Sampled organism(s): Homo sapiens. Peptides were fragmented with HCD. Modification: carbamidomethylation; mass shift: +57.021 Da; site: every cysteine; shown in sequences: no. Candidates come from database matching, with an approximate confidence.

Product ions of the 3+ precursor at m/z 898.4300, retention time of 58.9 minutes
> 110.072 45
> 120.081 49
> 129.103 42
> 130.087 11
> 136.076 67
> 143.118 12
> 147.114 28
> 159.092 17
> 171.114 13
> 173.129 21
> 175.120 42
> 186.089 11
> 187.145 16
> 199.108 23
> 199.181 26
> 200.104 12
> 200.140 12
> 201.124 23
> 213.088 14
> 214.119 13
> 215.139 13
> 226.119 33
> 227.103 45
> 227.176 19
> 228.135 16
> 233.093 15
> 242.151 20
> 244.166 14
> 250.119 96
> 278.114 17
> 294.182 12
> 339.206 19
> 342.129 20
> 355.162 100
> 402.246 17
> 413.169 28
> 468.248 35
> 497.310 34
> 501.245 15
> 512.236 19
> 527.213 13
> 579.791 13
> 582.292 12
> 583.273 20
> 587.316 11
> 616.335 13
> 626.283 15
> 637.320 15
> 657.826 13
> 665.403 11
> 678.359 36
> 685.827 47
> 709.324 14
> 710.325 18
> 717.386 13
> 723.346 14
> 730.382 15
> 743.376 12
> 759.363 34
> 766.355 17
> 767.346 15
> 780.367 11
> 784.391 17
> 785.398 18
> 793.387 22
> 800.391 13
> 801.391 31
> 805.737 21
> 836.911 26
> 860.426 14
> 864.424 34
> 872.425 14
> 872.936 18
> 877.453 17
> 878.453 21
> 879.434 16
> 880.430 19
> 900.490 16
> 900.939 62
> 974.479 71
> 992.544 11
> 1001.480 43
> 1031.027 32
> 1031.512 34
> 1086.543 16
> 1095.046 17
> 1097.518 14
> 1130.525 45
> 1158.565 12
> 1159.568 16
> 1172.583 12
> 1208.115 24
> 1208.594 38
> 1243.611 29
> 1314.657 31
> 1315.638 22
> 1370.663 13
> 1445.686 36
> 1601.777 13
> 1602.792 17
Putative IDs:
- NYPEQLFGAAGVMAIEHADFAGVER isolated at M+1 - tentative
- NYPEQ(deam)LFGAAGVMAIEHADFAGVER - doubtful
- N(deam)YPEQLFGAAGVMAIEHADFAGVER - doubtful
Source protein: T-complex protein 1 subunit beta (CCT2, P78371)
Position in protein: 298-322
Neutral mass: 2692.268 Da (M+1 peak)
Annotation under the best match: imm. H at 110.07, imm. F at 120.08, imm. Y at 136.08, y1 at 175.12, int(GAA) at 200.10, int(AGV) at 228.14, a2 at 250.12, b2 at 278.11, int(PEQ) at 355.16, int(PEQL) at 468.25, y9²⁺ at 501.25, y12²⁺ at 657.83, y6 at 678.36, y13²⁺ at 723.35, y7 at 793.39, y15²⁺ at 801.39, y23³⁺ at 805.74, y16²⁺ at 836.91, y8 at 864.42, y17²⁺ at 872.43, y18²⁺ at 900.94, y19²⁺ at 974.48, y9 at 1001.48, y20²⁺ at 1031.03, y21-NH3²⁺ at 1086.54, y21²⁺ at 1095.05, y10 at 1130.53, y22²⁺ at 1159.57, y11 at 1243.61, y12 at 1314.66, y13 at 1445.69, y15 at 1601.78, y15 13C at 1602.79